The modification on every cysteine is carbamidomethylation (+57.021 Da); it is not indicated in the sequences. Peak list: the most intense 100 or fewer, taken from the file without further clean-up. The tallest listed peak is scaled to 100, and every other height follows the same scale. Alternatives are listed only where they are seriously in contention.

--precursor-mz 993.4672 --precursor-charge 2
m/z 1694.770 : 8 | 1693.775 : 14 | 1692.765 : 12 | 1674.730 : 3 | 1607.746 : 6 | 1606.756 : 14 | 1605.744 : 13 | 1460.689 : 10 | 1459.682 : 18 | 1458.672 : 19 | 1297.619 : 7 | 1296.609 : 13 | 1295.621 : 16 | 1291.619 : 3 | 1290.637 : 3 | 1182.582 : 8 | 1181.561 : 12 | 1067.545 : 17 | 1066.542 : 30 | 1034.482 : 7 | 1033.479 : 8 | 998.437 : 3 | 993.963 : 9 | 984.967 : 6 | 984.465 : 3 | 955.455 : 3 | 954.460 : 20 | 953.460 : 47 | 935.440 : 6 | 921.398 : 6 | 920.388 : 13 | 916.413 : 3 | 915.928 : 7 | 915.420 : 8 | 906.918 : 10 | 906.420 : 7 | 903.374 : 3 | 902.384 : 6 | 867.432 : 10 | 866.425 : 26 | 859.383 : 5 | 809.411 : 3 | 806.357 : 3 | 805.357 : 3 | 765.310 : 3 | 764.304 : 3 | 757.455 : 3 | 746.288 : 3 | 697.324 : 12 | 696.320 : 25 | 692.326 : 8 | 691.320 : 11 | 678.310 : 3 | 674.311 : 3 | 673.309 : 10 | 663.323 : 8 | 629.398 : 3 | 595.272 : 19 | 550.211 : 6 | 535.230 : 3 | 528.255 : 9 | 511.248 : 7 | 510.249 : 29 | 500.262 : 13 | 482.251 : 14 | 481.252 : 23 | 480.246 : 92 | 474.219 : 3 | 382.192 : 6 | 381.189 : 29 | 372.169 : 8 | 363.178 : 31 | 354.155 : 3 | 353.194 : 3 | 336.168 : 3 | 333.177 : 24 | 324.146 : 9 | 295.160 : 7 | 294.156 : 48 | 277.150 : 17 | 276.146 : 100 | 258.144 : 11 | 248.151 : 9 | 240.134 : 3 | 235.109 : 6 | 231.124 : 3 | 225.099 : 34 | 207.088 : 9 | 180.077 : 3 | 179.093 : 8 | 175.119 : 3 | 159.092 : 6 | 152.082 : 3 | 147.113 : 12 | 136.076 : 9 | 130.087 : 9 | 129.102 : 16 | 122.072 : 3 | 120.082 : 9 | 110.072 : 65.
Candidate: GVHSFYNN[Deamidated]ISGLTDFGEK
How sure: 99%
Chemical formula: C89H128N22O30 | Precursor mass error: +1.6 ppm | Bonds covered: 15 of 17 | Taxon: Homo sapiens
Peak labels: immonium H = 110.072, immonium F = 120.082, a2 = 129.102, y1-NH3 = 130.087, immonium Y = 136.076, y1 = 147.113, HS-H2O internal = 207.088, HS internal = 225.099, SF internal = 235.109, y2-H2O = 258.144, b3-H2O = 276.146, b3-H2O isotope = 277.150, b3 = 294.156, b3 isotope = 295.160, y3 = 333.177, a4 = 353.194, HSF-H2O internal = 354.155, b4-H2O = 363.178, HSF internal = 372.169, b4 = 381.189, b4 isotope = 382.192, y4 = 480.246, y4 isotope = 481.252, y4 2nd isotope = 482.251, a5 = 500.262, b5-H2O = 510.249, b5-H2O isotope = 511.248, b5 = 528.255, HSFY internal = 535.230, y5 = 595.272, a6 = 663.323, b6-H2O = 673.309, b6-H2O isotope = 674.311, y6-H2O = 678.310, b6 = 691.320, b6 isotope = 692.326, y6 = 696.320, y6 isotope = 697.324, b7 = 805.357, b7 isotope = 806.357, y7 = 809.411, y8 = 866.425, y8 isotope = 867.432, b8-H2O = 902.384, y16-H2O^2 = 906.420, y16-H2O^2 isotope = 906.918, y16^2 = 915.420, y16^2 isotope = 915.928, b8 = 920.388, b8 isotope = 921.398, y9-H2O = 935.440, y9 = 953.460, y9 isotope = 954.460, y9 2nd isotope = 955.455, p-H2O^2 = 984.465, p-H2O^2 isotope = 984.967, b9 = 1033.479, b9 isotope = 1034.482, y10 = 1066.542, y10 isotope = 1067.545, y11 = 1181.561, y12 = 1295.621, y13 = 1458.672, y13 isotope = 1459.682, y13 2nd isotope = 1460.689, y14 = 1605.744, y14 isotope = 1606.756, y14 2nd isotope = 1607.746, y15 = 1692.765, y15 isotope = 1693.775, y15 2nd isotope = 1694.770

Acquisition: Origin (species): Homo sapiens. Digestion of the proteins employed trypsin. Acquired with HCD fragmentation.